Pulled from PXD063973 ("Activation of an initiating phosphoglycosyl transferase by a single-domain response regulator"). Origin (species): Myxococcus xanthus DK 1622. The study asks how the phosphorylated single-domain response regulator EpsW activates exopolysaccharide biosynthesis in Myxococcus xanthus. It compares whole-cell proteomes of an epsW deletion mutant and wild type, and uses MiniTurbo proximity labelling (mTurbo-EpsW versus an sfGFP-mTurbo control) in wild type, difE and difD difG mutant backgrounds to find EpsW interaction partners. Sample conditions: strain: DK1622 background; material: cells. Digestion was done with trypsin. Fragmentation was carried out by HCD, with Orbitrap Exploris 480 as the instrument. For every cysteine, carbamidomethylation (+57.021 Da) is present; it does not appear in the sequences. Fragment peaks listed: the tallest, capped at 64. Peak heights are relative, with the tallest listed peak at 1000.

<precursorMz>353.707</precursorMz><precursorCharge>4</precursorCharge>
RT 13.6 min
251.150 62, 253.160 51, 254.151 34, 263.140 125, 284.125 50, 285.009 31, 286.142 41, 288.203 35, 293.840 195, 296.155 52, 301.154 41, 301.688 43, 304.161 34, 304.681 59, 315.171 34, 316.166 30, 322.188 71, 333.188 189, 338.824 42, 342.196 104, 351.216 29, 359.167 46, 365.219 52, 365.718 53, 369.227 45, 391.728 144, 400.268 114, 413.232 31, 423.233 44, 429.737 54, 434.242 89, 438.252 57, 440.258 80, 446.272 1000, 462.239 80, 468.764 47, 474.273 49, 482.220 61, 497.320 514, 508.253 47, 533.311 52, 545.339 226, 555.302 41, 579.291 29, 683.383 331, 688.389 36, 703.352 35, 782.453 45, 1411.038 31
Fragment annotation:
y4 497.320
y6 683.383
y8^3 293.840
y6-H2O^2 333.188
y7^2 391.728
y3 400.268
y6^2 342.196
int. KTFG 434.242
y8^2 440.258
y5-H2O^2 304.681
y12^3 438.252
b5 533.311
b7^2 365.219
int. GEP 284.125
y9^2 468.764
y7 782.453
b11^2 555.302
int. VGE 286.142
int. GPV 254.151
int. PPR 351.216
Call: VKTFGPVGEPPRK 99%
Protein: Ribosome maturation factor RimP (rimP, Q1DAM9)
Observed mass: 1410.799 Da
Stretches of unproven order: K2-F4, G8-E9, R12-K13